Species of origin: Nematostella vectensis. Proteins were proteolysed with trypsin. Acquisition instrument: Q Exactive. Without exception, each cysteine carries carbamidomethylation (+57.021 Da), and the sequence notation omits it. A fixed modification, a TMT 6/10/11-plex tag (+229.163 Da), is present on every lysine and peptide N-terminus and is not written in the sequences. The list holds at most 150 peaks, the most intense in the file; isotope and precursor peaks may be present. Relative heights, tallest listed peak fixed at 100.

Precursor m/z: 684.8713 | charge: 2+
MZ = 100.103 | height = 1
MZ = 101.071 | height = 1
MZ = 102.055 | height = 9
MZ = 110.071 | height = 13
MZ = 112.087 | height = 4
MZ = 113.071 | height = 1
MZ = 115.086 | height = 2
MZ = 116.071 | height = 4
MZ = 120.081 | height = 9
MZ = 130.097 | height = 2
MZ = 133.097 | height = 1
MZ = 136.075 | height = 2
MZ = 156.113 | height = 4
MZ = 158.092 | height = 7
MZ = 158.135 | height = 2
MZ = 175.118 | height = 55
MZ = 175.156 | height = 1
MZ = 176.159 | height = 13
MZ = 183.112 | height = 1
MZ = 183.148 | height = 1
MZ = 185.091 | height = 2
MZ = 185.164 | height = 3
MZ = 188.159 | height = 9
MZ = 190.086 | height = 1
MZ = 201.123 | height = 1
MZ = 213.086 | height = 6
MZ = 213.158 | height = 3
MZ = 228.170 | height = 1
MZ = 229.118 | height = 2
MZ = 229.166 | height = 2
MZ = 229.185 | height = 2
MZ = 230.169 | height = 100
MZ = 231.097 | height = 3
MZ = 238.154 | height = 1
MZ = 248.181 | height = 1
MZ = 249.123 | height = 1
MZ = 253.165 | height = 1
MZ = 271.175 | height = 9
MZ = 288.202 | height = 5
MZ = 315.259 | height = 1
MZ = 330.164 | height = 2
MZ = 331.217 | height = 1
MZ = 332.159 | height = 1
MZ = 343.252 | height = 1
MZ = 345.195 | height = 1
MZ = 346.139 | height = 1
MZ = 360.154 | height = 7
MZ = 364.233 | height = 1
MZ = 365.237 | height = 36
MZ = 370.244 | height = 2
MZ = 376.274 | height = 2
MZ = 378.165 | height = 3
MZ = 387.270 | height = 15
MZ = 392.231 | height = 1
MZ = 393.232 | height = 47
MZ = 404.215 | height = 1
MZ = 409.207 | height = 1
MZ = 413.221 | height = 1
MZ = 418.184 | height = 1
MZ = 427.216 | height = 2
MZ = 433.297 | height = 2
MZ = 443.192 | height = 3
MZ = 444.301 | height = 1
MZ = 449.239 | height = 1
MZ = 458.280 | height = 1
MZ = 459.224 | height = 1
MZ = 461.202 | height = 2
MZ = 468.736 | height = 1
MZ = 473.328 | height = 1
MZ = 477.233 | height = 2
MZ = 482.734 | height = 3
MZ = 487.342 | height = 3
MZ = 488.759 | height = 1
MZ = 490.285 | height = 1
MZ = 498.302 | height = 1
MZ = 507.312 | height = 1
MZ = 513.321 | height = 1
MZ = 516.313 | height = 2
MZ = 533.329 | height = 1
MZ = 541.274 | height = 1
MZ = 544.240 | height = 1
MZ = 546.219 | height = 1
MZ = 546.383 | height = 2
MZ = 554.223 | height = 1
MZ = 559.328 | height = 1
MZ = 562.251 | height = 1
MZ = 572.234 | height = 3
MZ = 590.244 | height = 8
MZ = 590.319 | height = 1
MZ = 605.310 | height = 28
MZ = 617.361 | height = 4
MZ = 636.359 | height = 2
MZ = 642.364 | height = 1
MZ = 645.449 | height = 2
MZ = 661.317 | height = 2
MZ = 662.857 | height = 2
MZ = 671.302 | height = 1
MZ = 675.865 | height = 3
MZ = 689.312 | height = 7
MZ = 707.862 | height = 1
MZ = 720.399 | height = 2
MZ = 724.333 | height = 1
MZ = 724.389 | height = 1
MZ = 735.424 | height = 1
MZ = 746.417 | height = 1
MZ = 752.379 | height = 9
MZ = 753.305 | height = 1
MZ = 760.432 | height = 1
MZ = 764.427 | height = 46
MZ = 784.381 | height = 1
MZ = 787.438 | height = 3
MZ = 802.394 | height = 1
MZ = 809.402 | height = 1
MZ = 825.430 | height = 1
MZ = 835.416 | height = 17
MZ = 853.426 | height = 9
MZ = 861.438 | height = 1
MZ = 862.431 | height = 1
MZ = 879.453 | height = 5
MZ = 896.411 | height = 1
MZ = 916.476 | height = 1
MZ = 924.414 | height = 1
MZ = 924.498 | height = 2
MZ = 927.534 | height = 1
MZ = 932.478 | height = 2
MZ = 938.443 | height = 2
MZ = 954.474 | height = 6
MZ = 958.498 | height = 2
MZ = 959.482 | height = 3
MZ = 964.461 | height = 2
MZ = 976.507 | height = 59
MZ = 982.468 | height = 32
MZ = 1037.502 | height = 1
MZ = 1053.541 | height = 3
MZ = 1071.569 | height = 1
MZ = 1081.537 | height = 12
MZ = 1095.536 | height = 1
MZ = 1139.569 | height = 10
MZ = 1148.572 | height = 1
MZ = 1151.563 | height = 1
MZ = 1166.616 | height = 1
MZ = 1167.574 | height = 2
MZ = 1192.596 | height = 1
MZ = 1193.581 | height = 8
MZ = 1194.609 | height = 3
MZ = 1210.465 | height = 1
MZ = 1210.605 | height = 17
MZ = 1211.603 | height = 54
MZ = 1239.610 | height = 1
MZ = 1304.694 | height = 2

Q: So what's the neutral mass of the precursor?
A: 1367.728 Da [(m/z − 1.00728) × 2].

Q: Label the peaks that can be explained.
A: 175.118 y1; 288.202 y2; 387.270 y3; 516.313 y4; 617.361 y5; 764.427 y6; 879.453 y7; 976.507 y8; 488.759 y8(2+); 393.232 b1; 490.285 b2; 605.310 b3; 752.379 b4; 853.426 b5; 982.468 b6; 1081.537 b7; 1194.609 b8; 158.092 y1-17; 271.175 y2-17; 370.244 y3-17; 498.302 y4-18; 746.417 y6-18; 861.438 y7-18; 862.431 y7-17; 958.498 y8-18; 959.482 y8-17; 835.416 b5-18; 964.461 b6-18; 365.237 a1; 724.389 a4; 825.430 a5; 954.474 a6; 1053.541 a7; 675.865 prec-18(2+); 185.091 int PD-28; 185.164 int VI-28; 201.123 int EV-28; 213.086 int PD; 213.158 int VI; 229.118 int EV; 231.097 int TE; 249.123 int FT; 330.164 int TEV; 360.154 int PDF; 378.165 int FTE; 461.202 int PDFT; 477.233 int FTEV; 590.244 int PDFTE; 689.312 int PDFTEV; 102.055 imm. E; 112.087 imm. R-17; 120.081 imm. F; 136.075 imm. Y; 230.169 whole tag

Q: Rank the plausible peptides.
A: YPDFTEVIR
ID confidence: very strong, 99%

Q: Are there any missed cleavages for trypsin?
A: No site was missed.